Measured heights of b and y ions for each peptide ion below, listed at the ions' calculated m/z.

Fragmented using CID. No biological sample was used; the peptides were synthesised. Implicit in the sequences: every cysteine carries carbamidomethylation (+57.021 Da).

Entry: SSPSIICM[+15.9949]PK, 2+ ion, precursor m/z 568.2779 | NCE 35
175.071	1	b2
244.166	1	y2
272.124	1	b3
332.661	1	y5²⁺
359.156	1	b4
389.204	1	y6²⁺
391.201	2	y3
432.720	1	y7²⁺
472.240	6	b5
481.246	100	y8²⁺
524.762	1	y9²⁺
551.232	6	y4
585.324	2	b6
664.316	15	y5
745.355	1	b7
777.400	2	y6
864.432	1	y7
892.390	1	b8
961.485	2	y8
989.443	1	b9

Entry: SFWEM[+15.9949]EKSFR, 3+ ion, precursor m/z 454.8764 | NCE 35
175.119	1	y1
205.113	1	y3²⁺
235.108	17	b2
269.161	1	y4²⁺
322.187	1	y2
333.682	1	y5²⁺
407.200	2	y6²⁺
409.219	4	y3
421.187	2	b3
471.721	6	y7²⁺
477.705	1	b7²⁺
521.221	1	b8²⁺
537.314	1	y4
550.230	1	b4
564.761	100	y8²⁺
594.755	1	b9²⁺
638.295	3	y9²⁺
666.357	1	y5
697.265	2	b5
813.392	1	y6
826.308	1	b6
942.435	1	y7
954.403	1	b7

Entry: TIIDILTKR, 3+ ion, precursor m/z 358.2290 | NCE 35
152.111	1	y2²⁺
175.119	1	y1
202.634	1	y3²⁺
215.139	40	b2
259.176	1	y4²⁺
303.214	1	y2
315.719	22	y5²⁺
328.223	1	b3
373.232	7	y6²⁺
404.262	2	y3
429.774	100	y7²⁺
443.250	2	b4
449.784	1	b8²⁺
486.316	10	y8²⁺
517.346	2	y4
556.334	1	b5
630.430	1	y5
669.418	1	b6
745.457	1	y6
770.466	1	b7
858.541	1	y7

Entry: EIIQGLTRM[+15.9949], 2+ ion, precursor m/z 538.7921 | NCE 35
166.053	13	y1
243.134	20	b2
297.157	1	y5²⁺
322.154	28	y2
356.218	11	b3
361.187	25	y6²⁺
417.729	66	y7²⁺
423.202	75	y3
456.269	6	b8²⁺
474.271	2	y8²⁺
484.277	14	b4
593.308	100	y5
654.382	11	b6
721.366	54	y6
755.430	8	b7
834.450	25	y7
911.531	44	b8
947.534	1	y8